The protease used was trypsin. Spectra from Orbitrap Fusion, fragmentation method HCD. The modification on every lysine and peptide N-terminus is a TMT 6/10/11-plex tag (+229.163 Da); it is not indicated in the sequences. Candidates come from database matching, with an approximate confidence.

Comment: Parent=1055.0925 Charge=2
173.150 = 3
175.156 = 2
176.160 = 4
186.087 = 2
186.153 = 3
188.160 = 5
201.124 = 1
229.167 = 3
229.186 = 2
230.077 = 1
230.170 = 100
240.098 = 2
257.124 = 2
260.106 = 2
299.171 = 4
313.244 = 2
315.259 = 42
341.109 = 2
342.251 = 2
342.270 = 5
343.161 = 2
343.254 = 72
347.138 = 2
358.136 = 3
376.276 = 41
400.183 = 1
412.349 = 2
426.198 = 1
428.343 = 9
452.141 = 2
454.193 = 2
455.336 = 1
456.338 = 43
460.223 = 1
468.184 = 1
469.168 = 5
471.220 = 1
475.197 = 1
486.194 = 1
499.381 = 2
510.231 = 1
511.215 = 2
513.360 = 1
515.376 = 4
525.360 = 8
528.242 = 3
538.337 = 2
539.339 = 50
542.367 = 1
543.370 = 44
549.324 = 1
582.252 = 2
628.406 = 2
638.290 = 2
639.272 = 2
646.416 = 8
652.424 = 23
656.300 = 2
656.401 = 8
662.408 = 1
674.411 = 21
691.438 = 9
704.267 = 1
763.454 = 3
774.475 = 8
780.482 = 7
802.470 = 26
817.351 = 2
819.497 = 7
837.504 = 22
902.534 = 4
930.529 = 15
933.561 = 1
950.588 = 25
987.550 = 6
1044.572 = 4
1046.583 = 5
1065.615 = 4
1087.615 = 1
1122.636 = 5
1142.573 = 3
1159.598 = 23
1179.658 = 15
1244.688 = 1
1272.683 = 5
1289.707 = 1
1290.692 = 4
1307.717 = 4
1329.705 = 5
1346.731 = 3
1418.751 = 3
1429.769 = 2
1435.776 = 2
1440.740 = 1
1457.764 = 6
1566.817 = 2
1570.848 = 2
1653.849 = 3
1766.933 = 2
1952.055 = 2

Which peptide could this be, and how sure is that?
IISMQQGGDLGQIYK (confident)

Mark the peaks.
intact tag (230.170) | b1 (343.254) | y2 (539.339) | b3 (543.370) | b2 (456.338) | a1 (315.259) | y1 (376.276) | b5 (802.470) | y6 (950.588) | b9 (1159.598) | y3 (652.424) | y5 (837.504) | b4 (674.411) | y9 (1179.658) | b6 (930.529) | a2 (428.343) | b4-H2O (656.401) | a4 (646.416) | b3-H2O (525.360) | a5 (774.475) | y4 (780.482) | b12 (1457.764) | b7 (987.550) | y8 (1122.636) | parent-NH3^2 (1046.583) | b10 (1272.683) | b11 (1329.705) | y10 (1307.717) | a3 (515.376) | a6 (902.534) | y10-NH3 (1290.692) | y7 (1065.615) | int LGQ (299.171) | b8 (1044.572) | y13 (1653.849) | b9-NH3 (1142.573) | int QGGD (358.136) | y4-NH3 (763.454) | y11-NH3 (1418.751) | y11 (1435.776) | int QQ (257.124) | int QG (186.087) | int MQ (260.106) | int GGDL (343.161) | b13 (1570.848) | y14 (1766.933) | y12 (1566.817) | a12 (1429.769) | int SMQ (347.138) | y10-H2O (1289.707) | y6-NH3 (933.561) | a10 (1244.688) | int IS (201.124) | int ISMQ (460.223) | b12-NH3 (1440.740) | int SMQQ (475.197) | int GGD (230.077)